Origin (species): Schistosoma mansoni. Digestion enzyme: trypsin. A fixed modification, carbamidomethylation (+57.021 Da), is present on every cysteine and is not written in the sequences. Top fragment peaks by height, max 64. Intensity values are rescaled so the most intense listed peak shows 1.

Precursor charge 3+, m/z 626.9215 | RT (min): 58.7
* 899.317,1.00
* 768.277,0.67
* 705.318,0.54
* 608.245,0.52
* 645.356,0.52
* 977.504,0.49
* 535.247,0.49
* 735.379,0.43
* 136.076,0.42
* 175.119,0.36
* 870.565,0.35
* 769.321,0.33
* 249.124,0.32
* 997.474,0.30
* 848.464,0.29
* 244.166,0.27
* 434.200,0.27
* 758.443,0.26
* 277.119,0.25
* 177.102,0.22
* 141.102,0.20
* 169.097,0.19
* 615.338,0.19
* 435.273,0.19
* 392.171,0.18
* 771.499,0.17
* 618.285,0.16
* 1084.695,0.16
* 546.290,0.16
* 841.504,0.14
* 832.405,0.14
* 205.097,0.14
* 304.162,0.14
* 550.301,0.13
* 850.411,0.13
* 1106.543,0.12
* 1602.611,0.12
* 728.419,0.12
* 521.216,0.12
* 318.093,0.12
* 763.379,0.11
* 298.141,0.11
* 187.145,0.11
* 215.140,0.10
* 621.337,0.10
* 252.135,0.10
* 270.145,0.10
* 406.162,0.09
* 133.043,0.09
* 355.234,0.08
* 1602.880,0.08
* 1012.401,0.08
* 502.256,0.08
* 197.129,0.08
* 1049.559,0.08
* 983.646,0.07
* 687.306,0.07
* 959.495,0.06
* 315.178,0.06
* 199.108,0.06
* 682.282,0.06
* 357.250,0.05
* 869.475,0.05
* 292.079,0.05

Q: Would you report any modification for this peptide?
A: No.

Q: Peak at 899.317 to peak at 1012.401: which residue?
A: The peaks are 113.084 apart, matching leucine or isoleucine (L/I) with residue mass 113.084.

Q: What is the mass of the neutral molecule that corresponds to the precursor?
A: 1877.743 Da [(m/z − 1.00728) × 3].

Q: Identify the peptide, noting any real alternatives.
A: GFLTSDDMIMCSECGR - high

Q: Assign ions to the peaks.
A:
133.043	imm(C(cam))
175.119	y1
177.102	a2
205.097	b2
318.093	SDD internal
392.171	y3
521.216	y4
608.245	y5
768.277	y6
899.317	y7
1012.401	y8
Looks chimeric with: IHHNILLSETPAEYQIVIEER/4 at m/z 626.83, with y2 304.162, b4 502.256, y4 546.290, b5 615.338, y5 645.356, b6 728.419, y6 758.443, b7 841.504, y8 1049.559